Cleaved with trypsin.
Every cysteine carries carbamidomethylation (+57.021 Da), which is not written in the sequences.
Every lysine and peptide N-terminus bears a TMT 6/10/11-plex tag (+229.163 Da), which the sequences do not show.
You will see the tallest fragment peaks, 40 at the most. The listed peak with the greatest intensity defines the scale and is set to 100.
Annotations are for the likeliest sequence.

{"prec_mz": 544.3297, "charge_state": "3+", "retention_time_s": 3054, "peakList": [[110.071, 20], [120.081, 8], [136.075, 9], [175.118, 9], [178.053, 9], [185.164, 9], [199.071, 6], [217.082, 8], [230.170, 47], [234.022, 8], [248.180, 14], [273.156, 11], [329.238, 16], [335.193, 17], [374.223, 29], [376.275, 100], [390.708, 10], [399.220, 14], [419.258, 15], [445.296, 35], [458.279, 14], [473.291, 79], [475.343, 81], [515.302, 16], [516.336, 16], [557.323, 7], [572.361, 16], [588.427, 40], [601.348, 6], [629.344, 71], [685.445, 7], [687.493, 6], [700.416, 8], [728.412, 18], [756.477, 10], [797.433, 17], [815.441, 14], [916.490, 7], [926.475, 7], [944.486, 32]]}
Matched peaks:
376.275,y1 +K
475.343,y2 +V
588.427,y3 +L
687.493,y4 +V
329.238,b1 +V
458.279,b2 +E
515.302,b3 +G
629.344,b4 +N
728.412,b5 +V
815.441,b6 +S
944.486,b7 +E
797.433,b6-H2O
926.475,b7-H2O
601.348,a4
700.416,a5
916.490,a7
199.071,int SE-H2O
217.082,int SE
230.170,cleaved tag
Plausible peptides:
#1 VEGNVSEVLVK - 99%
Formula: C67[13C]8H129N15[15N]2O22
Theoretical neutral mass: 1629.9707 Da
Precursor mass error: -2.1 ppm
Matched intensity: 59%
Bond coverage: 10 of 10
Measured neutral mass: 1629.967 Da